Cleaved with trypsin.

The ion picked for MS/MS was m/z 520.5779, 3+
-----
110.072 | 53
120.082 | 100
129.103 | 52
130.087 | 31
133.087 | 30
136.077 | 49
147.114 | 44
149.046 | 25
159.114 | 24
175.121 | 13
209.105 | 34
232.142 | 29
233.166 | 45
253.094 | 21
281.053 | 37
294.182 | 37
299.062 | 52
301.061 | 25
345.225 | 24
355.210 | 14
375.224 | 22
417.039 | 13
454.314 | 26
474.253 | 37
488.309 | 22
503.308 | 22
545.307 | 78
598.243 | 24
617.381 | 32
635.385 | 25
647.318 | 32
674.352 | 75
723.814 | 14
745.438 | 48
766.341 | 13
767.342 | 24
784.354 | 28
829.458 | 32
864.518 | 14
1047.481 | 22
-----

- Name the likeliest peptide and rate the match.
    LFDHAAEEYEHAK - firm

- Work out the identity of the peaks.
  110.072 [imm H], 120.082 [imm F], 129.103 [y1-H2O+], 130.087 [y1-NH3+], 136.077 [imm Y], 147.114 [y1+], 233.166 [a2+], 355.210 [y3+], 647.318 [y5+], 723.814 [y12++], 766.341 [b7-H2O+], 784.354 [b7+], 1047.481 [y9+]

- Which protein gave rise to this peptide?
  Bacterial non-heme ferritin (ftnA, P52093, Helicobacter pylori), residues 43 to 55.

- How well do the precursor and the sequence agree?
  We calculate m/z 520.5757, so the error is +4.3 ppm.

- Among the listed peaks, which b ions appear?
  b7.